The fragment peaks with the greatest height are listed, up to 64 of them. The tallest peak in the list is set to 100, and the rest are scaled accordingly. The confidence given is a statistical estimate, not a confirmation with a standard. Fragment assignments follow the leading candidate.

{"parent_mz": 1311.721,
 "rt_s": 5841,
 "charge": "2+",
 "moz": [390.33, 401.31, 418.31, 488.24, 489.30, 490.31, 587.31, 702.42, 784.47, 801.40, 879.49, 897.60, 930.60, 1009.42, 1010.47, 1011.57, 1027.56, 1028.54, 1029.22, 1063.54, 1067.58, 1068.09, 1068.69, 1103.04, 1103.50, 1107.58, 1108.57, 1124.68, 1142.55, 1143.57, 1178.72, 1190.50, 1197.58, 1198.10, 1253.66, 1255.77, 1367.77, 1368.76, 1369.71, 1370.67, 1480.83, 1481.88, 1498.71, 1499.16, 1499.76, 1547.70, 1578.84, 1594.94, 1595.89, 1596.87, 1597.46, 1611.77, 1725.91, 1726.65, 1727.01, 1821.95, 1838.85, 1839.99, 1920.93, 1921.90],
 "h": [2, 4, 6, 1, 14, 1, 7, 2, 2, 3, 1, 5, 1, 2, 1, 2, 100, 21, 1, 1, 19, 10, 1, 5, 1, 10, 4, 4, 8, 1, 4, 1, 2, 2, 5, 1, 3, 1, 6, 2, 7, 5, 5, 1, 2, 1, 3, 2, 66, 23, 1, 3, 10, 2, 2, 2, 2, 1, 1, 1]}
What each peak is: 401.31 = y3 +IIR, 587.31 = y5 +AD, 801.40 = y7 +VD, 1027.56 = y9 +PE, 1142.55 = y10 +D, 1369.71 = y12 +NL, 1498.71 = y13 +E, 1611.77 = y14 +I, 1725.91 = y15 +N, 1838.85 = y16 +I, 1067.58 = y19^2 +PPT, 1103.04 = y20^2 +A, 418.31 = b1 +[+304.2071]-I, 489.30 = b2 +A, 897.60 = b6, 1011.57 = b7 +N, 1124.68 = b8 +I, 1253.66 = b9 +E, 1367.77 = b10 +N, 1480.83 = b11 +L, 1595.89 = b12 +D, 1107.58 = b8-17, 1578.84 = b12-17, 390.33 = a1, 490.31 = b2 M+1, 1028.54 = y9 M+1, 1108.57 = b8-17 M+1, 1143.57 = y10 M+1, 1368.76 = b10 M+1, 1370.67 = y12 M+1, 1481.88 = b11 M+1, 1596.87 = b12 M+1, 1839.99 = y16 M+1
Proposed sequence: [+304.2071]-IAPPTINIENLDPEVDADIIR (secure, 99%)
Calculated mass: 2621.4237 Da
Cleavages seen: 13 of 20
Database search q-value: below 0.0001
From protein: 3-oxoacyl-[acyl-carrier-protein] synthase 2 (KY5_2468, A0A291Q7I7)
Species: Streptomyces formicae
Neutral mass: 2621.427 Da
Residues whose order the peaks leave open: P3-T5, P13-E14, V15-D16, A17-D18, I19-R21

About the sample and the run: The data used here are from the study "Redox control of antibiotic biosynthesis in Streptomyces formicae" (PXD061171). Taxon: Streptomyces formicae. Sample details: material: whole-cell biomass; medium: SFM agar; time: 5 days growth. The digesting enzyme was trypsin. Data were collected with CID fragmentation on Orbitrap Eclipse. The fragment scans are low resolution (about ±0.5 m/z).